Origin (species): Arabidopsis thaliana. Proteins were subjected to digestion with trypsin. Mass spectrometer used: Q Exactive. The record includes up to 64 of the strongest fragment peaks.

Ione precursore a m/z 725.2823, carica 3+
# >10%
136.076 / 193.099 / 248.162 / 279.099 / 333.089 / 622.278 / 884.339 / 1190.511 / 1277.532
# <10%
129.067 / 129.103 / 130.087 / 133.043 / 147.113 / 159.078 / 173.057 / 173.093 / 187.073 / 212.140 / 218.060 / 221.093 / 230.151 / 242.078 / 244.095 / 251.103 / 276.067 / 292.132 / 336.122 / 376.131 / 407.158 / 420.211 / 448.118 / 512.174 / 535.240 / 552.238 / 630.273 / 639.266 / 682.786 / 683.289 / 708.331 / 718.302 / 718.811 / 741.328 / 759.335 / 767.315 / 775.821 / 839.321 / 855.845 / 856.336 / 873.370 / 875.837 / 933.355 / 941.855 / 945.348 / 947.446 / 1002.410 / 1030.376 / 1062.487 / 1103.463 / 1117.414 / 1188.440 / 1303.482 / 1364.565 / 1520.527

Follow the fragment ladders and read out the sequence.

In neutral form, the 3+ precursor at m/z 725.2823 has a mass of 2172.825 Da.

y series read C-terminus first; origin at water plus a proton (19.018):
y1 147.113: +128.095 = K
y2 248.162: +101.049 = T
y4 420.211: +172.049 = maybe D + G; order not shown
y5 535.240: +115.029 = D
y6 622.278: +87.038 = S
y7 759.335: +137.057 = H
y8 873.370: +114.035 = N
y9 1002.410: +129.040 = E
y10 1103.463: +101.053 = T
y11 1190.511: +87.048 = S
y12 1277.532: +87.021 = S
y13 1364.565: +87.033 = S
Interval from the last y ion to the full peptide (MH+): 809.27 = a gap of unknown composition

b-ion series, N-terminus onward, starting at 1.007 (a proton):
b? 129.067: +128.060 = maybe Q, or A + G; order not shown
b? 292.132: +163.065 = Y
b? 407.158: +115.026 = D

The complement of y 1364.565 lies 403.12 from b 407.158: a gap of unknown composition

Together the steps give [128.060 Da]YD[403.12 Da]SSSTENHSD[172.049 Da]TK, with each open stretch written as its mass.

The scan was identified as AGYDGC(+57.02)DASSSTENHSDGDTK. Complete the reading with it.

128.060 Da is AG, whose residues add up to 128.059.
403.12 Da is GC(+57.02)DA, whose residues add up to 403.116.
172.049 Da is GD, whose residues add up to 172.048.
Total: 2172.814 Da calculated, 2172.825 Da from the precursor.

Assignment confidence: secure
Interpreted peaks: 136.076 (immonium Y), 248.162 (y2), 279.099 (internal-YD), 193.099 (internal-GY-CO), 884.339 (y17^2), 1277.532 (y12), 333.089 (internal-DGC(+57.02)), 622.278 (y6), 1190.511 (y11), 129.103 (y1-H2O), 336.122 (internal-GYD), 1364.565 (y13), 420.211 (y4), 683.289 (y13^2+i), 775.821 (y15^2), 682.786 (y13^2), 147.113 (y1), 873.370 (y8), 759.335 (y7), 230.151 (y2-H2O), 221.093 (internal-GY), 1103.463 (y10), 941.855 (y18^2), 407.158 (b4), 856.336 (y8-NH3), 639.266 (y12^2), 173.093 (y3-H2O^2), 718.302 (y14^2), 251.103 (internal-YD-CO), 292.132 (b3), 129.067 (b2), 855.845 (y16^2), 130.087 (y1-NH3), 933.355 (y18-NH3^2), 133.043 (immonium C(cam)), 552.238 (y10^2), 218.060 (internal-GC(+57.02)), 276.067 (internal-C(+57.02)D), 1002.410 (y9), 159.078 (internal-AS), 448.118 (internal-DGC(+57.02)D), 630.273 (y12-H2O^2), 767.315 (y15-NH3^2), 741.328 (y7-H2O), 535.240 (y5), 187.073 (internal-DA), 173.057 (internal-DG), 244.095 (internal-EN), 875.837 (y17-NH3^2)